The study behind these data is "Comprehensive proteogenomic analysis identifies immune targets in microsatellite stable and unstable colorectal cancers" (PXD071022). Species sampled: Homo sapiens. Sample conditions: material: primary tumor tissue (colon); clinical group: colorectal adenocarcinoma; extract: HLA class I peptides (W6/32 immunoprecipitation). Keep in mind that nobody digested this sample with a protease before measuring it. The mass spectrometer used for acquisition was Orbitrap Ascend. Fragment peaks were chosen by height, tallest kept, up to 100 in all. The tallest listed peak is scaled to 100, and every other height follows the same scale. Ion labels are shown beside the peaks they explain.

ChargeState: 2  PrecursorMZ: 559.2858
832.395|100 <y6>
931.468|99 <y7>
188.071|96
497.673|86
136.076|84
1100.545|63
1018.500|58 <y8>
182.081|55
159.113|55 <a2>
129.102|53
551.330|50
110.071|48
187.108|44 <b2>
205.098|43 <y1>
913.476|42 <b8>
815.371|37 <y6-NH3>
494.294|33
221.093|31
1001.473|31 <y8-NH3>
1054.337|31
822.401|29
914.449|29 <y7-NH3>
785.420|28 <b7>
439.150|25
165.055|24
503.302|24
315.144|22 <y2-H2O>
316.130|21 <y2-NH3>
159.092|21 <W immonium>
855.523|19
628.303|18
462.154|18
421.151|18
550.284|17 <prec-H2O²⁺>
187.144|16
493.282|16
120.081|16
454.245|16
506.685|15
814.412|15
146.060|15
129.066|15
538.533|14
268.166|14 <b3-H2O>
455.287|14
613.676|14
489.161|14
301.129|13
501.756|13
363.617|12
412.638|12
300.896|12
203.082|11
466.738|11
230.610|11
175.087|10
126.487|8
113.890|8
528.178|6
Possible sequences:
1. VSVDKQQQW (0.99)
Formula: C49H76N14O16
Calculated mass: 1116.5564 Da
Intensity explained: 37%
Protein match: Nuclear pore complex protein Nup205 (NUP205, Q92621)
Protein positions: 1504-1512
Neutral mass: 1116.557 Da